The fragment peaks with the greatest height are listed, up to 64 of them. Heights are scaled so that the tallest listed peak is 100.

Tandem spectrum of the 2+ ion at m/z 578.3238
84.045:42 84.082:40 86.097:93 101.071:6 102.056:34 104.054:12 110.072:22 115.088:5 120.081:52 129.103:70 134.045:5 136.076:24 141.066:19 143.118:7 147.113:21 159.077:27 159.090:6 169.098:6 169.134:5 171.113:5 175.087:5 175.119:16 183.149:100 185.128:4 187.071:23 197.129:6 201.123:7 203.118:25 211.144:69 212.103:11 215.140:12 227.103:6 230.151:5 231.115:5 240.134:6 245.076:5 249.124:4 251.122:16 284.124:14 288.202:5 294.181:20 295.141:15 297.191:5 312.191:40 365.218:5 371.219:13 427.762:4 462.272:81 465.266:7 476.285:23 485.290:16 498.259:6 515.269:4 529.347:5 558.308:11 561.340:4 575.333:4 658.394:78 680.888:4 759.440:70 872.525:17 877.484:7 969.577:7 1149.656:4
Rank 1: GEPLTPVPAFK 99%
Modified residues: none | Error: -0.4 ppm | Cleavages seen: 9 of 10 | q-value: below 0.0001 | Precursor neutral mass: 1154.633 Da
Explained peaks: 84.045 = immonium E-H2O | 84.082 = immonium K-NH3 | 86.097 = immonium L/I | 102.056 = immonium E | 120.081 = immonium F | 129.103 = y1-H2O | 147.113 = y1 | 159.077 = a2 | 169.098 = PA internal | 169.134 = PV-CO internal | 183.149 = PL-CO internal | 187.071 = b2 | 197.129 = PV internal | 211.144 = PL internal | 215.140 = LT internal | 227.103 = EP internal | 284.124 = b3 | 294.181 = y2 | 312.191 = PLT internal | 365.218 = y3 | 371.219 = y7-H2O 2+ | 427.762 = y8-H2O 2+ | 462.272 = y4 | 476.285 = y9-H2O 2+ | 485.290 = y9 2+ | 498.259 = b5 | 561.340 = y5 | 658.394 = y6 | 759.440 = y7 | 872.525 = y8 | 969.577 = y9

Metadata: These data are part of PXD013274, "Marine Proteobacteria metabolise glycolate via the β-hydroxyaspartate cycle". The biological source of the sample is Paracoccus denitrificans PD1222. Recorded for this sample: strain: PD1222; material: cells; time: mid-exponential phase; extract: SDS lysate, tryptic peptides (SP3). Enzymatic digestion was performed using trypsin. Tandem mass spectra were obtained on Q Exactive.